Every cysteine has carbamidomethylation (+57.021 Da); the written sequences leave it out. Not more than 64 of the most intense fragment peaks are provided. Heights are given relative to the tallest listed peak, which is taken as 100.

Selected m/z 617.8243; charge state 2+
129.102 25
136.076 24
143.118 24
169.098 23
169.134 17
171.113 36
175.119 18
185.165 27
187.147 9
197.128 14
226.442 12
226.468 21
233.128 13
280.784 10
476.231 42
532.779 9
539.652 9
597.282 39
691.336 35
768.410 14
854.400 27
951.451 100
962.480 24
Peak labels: 175.119 = y1+ +R, 691.336 = y6+, 854.400 = y7+ +Y, 951.451 = y8+ +P, 476.231 = y8++, 532.779 = y9++ +L, 171.113 = b2+ +AV, 143.118 = a2+, 136.076 = immonium Y
Peptide call: AVLPYSNDLSR
Confidence in the match: confident, 99%
Also possible: none
Elemental formula: C54H87N15O18
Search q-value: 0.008
Neutral mass: 1233.634 Da
Order taken from the database: A1-V2, S6-S10

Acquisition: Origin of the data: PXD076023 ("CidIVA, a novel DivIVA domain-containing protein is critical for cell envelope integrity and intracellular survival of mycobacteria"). Recorded for this sample: organism: Mycobacterium smegmatis; material: cell lysate immunoprecipitate; treatment: anti-FLAG pull-down; time: 12 h growth. Proteins were subjected to digestion with trypsin. MS/MS on orbitrap, fragmentation by HCD.